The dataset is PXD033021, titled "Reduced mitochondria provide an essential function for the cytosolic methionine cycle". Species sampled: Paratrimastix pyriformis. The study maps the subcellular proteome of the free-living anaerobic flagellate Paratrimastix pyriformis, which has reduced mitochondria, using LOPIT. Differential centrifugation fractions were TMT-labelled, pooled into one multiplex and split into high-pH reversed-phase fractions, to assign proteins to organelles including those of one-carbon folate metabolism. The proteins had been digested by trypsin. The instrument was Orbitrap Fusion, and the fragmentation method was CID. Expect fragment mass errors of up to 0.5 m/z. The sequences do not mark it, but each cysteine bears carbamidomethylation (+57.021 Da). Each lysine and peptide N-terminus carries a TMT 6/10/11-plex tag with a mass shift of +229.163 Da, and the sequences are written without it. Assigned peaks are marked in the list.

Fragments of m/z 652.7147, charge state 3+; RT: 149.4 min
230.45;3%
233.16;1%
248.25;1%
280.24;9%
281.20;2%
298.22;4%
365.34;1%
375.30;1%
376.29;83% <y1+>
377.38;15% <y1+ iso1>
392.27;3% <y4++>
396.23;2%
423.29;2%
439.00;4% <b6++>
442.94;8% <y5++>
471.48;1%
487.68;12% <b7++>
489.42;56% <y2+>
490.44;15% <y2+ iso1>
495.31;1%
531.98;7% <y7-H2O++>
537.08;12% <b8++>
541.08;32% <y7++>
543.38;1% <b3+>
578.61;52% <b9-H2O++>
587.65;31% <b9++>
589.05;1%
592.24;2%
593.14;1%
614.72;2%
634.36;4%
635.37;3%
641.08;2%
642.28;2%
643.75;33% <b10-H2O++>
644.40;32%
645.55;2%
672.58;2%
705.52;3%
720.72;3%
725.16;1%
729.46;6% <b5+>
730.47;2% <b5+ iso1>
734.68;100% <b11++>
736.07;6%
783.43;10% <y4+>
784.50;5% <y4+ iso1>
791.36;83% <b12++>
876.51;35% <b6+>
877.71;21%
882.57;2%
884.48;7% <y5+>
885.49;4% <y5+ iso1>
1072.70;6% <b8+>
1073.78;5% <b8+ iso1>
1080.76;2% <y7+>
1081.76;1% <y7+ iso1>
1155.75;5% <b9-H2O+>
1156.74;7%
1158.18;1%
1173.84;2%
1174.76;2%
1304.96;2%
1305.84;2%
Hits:
1. VTIEGFPVTMYLK, probability 99%
PTMs: only the fixed ones
Precursor error: +0.8 ppm
Matched intensity: 83%
Backbone bonds with an ion: 8 of 12
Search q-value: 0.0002
Organism: Paratrimastix pyriformis